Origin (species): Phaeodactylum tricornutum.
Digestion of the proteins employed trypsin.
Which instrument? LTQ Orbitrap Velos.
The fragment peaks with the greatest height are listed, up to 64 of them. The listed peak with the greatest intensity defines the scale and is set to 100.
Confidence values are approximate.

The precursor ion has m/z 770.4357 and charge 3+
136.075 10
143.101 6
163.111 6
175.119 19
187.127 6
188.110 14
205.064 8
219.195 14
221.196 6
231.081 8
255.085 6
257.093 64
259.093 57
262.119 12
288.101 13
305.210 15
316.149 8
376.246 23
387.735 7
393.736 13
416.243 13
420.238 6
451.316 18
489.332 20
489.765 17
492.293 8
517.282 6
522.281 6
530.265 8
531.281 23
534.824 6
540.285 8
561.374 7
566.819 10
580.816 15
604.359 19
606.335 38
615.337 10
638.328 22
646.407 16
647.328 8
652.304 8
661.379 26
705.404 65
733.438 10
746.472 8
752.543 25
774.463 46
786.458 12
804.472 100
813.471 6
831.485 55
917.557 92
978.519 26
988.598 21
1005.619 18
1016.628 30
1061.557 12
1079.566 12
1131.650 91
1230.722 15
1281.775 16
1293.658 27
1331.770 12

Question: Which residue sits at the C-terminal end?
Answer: Arginine, i.e. R.

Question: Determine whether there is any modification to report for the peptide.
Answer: Yes, namely an iTRAQ 8-plex tag on the N-terminus and oxidation on M7.

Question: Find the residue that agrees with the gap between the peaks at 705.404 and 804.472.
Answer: They sit 99.068 apart, and that matches valine (V) (residue mass 99.068).

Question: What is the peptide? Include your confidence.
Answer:
- [iTRAQ8plex]-AIDGLGM[Oxidation]TVDVLVVNGFLR (99%)

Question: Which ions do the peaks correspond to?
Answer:
ion	m/z
y1	175.12
internal GM[Oxidation]	205.06
whole tag	305.21
internal TVD	316.15
b1	376.25
b2	489.33
y4	492.29
b3	604.36
y5	606.34
b4	661.38
y6	705.40
a5	746.47
b5	774.46
y7	804.47
b6-H2O	813.47
b6	831.49
y8	917.56
b7	978.52
y9	1016.63
b8-H2O	1061.56
b8	1079.57
y10	1131.65
y11	1230.72
b10	1293.66
y12	1331.77